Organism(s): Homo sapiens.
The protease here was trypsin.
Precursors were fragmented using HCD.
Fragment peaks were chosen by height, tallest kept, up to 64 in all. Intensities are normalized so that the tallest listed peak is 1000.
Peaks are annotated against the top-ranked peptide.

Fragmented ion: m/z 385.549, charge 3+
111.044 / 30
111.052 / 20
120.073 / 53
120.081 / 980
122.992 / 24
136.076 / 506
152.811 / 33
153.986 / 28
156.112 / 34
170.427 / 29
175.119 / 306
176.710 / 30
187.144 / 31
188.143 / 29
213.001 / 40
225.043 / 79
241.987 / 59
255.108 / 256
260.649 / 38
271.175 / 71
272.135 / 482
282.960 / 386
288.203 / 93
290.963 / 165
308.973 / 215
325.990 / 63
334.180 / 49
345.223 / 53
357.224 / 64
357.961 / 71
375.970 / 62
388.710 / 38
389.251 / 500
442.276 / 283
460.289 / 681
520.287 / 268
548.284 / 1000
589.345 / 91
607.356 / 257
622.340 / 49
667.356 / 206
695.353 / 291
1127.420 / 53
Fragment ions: 175.119: y1+ +R, 288.203: y2+ +L, 389.251: y3+ +T, 460.289: y4+ +A, 607.356: y5+ +F, 272.135: b2+ +DR, 548.284: b4+ +LY, 695.353: b5+ +F, 271.175: y2-NH3+, 442.276: y4-H2O+, 589.345: y5-H2O+, 255.108: b2-NH3+, 357.224: a3+, 520.287: a4+, 667.356: a5+, 120.081: Imm-F, 136.076: Imm-Y
Proposed peptide: DRLYFATLR [99%]
Formula: C53H83N15O14; Bond coverage: 6 of 8; Neutral mass: 1153.625 Da; Order taken from the database: D1-R2, L3-Y4